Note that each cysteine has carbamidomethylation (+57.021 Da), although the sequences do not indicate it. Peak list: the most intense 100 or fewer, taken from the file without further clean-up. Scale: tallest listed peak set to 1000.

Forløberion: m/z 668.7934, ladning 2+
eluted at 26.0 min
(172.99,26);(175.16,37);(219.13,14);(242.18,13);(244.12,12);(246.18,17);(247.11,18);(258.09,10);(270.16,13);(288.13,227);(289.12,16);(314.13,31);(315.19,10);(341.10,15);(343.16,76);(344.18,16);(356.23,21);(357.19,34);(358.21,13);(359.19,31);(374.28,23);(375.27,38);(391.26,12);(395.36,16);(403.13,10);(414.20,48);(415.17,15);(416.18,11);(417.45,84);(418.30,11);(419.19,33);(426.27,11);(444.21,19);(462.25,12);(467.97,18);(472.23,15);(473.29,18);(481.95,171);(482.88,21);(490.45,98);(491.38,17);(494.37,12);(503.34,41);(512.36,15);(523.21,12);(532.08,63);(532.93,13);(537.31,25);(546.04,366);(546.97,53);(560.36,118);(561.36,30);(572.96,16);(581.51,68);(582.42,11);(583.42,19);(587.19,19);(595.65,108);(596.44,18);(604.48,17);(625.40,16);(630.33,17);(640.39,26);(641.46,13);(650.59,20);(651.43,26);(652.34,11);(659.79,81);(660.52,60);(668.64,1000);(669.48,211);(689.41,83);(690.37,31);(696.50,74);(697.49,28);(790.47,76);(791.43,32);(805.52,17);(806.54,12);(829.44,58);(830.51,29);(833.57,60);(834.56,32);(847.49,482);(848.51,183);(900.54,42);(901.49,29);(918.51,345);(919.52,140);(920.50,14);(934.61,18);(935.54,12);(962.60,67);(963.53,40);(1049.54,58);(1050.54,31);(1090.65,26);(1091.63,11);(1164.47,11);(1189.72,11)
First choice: N[Deamidated]GDMAGTEGQSLR, probability 0.98
Elemental formula: C51H85N17O23S
Calculated monoisotopic mass: 1335.5725 Da
Mass error: -0.2 ppm
Intensity explained: 38%
Cleavages seen: 9 of 12
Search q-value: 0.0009
Precursor neutral mass: 1335.572 Da
Peak annotations:
  175.16 y1
  288.13 b3
  375.27 y3
  391.26 a4
  419.19 b4
  462.25 a5
  472.23 b5-H2O
  503.34 y4
  560.36 y5
  561.36 y5 13C
  630.33 b7-H2O
  659.79 prec-H2O^2+
  689.41 y6
  690.37 y6 13C
  790.47 y7
  791.43 y7 13C
  829.44 y8-H2O
  847.49 y8
  848.51 y8 13C
  900.54 y9-H2O
  918.51 y9
  919.52 y9 13C
  1049.54 y10
  1050.54 y10 13C

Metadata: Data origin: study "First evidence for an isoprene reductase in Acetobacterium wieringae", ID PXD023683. For digestion, trypsin was used. Peptides were fragmented with HCD and the spectra were recorded on Orbitrap Fusion Lumos. Fragment tolerance: 0.5 m/z.